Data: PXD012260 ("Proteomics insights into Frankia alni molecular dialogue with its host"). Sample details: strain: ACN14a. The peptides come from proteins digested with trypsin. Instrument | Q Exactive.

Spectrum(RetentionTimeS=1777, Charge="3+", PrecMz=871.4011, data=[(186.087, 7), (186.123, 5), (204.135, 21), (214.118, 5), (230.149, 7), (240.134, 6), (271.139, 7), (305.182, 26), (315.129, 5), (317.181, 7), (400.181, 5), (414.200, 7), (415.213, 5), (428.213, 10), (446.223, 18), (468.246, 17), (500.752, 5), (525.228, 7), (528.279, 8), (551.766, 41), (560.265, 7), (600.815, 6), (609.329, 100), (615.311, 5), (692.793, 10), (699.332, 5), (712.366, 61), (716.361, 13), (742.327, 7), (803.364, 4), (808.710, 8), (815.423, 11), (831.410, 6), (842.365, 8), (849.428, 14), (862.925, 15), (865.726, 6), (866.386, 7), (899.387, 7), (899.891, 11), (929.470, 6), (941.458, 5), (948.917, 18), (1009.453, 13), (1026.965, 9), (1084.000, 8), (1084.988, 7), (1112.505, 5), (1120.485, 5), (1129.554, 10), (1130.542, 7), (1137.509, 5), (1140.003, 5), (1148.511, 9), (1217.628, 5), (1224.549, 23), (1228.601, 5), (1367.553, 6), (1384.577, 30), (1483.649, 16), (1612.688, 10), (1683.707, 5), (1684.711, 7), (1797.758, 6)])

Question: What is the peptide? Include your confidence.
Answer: STKENGVVNAEVC[+57.0215]SQC[+57.0215]HPFYTGK, 0.99

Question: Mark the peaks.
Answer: 204.135 y2; 305.182 y3; 468.246 y4; 615.311 y5; 712.366 y6; 849.428 y7; 1009.453 y8; 1137.509 y9; 1224.549 y10; 1384.577 y11; 692.793 y11 2+; 1483.649 y12; 742.327 y12 2+; 1612.688 y13; 1683.707 y14; 842.365 y14 2+; 1797.758 y15; 899.387 y15 2+; 948.917 y16 2+; 1026.965 y18 2+; 1084.000 y19 2+; 1148.511 y20 2+; 808.710 y21 3+; 317.181 b3; 446.223 b4; 560.265 b5; 716.361 b7; 815.423 b8; 929.470 b9; 500.752 b10 2+; 1129.554 b11; 1228.601 b12; 186.123 y2-H2O; 831.410 y7-H2O; 1120.485 y9-NH3; 1367.553 y11-NH3; 1140.003 y20-NH3 2+; 428.213 b4-H2O; 699.332 b7-NH3; 1112.505 b11-NH3; 865.726 precursor-NH3 3+; 186.087 NA internal; 214.118 VN internal; 230.149 TK internal; 271.139 NGV internal; 315.129 NAE internal; 400.181 ENGV internal; 414.200 VNAE internal; 899.891 y15 2+ iso1; 1684.711 y14 iso1